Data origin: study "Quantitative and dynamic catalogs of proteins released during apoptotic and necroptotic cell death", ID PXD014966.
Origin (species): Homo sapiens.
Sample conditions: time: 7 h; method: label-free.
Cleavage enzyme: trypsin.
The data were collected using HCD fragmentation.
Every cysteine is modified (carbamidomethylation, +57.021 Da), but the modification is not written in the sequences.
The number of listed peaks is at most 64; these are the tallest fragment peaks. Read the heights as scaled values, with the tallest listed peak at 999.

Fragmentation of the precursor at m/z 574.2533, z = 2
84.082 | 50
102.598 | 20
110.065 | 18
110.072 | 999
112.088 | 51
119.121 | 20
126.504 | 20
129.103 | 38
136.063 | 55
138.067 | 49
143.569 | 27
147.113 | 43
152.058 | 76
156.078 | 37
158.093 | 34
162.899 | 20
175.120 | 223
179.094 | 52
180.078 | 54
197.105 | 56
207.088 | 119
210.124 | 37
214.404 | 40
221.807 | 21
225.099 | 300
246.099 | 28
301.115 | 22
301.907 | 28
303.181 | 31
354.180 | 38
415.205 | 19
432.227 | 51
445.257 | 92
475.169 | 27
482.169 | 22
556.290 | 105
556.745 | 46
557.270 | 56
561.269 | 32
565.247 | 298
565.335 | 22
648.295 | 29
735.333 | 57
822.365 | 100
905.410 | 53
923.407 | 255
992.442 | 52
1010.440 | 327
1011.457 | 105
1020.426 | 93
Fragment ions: 175.120 -> y1 +R | 432.227 -> y3 +QE | 561.269 -> y4 +E | 648.295 -> y5 +S | 735.333 -> y6 +S | 822.365 -> y7 +S | 923.407 -> y8 +T | 1010.440 -> y9 +S | 225.099 -> b2 +HS | 158.093 -> y1-NH3 | 905.410 -> y8-H2O | 992.442 -> y9-H2O | 207.088 -> b2-H2O | 197.105 -> a2 | 565.247 -> parent-H2O^2 | 110.072 -> Imm-H | 112.088 -> Imm-R-NH3
Candidates, best first:
1. HSTSSSEQER | 99%
Molecular formula: C43H70N16O21; Share of listed intensity explained: 68%; Backbone bonds with an ion: 8 of 9; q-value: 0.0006; Source protein: Tyrosine-protein kinase Fes/Fps (FES, P07332); Location: 407-416; Protein's organism: Homo sapiens; Precursor neutral mass: 1146.492 Da; Order not shown by the fragments: Q8-E9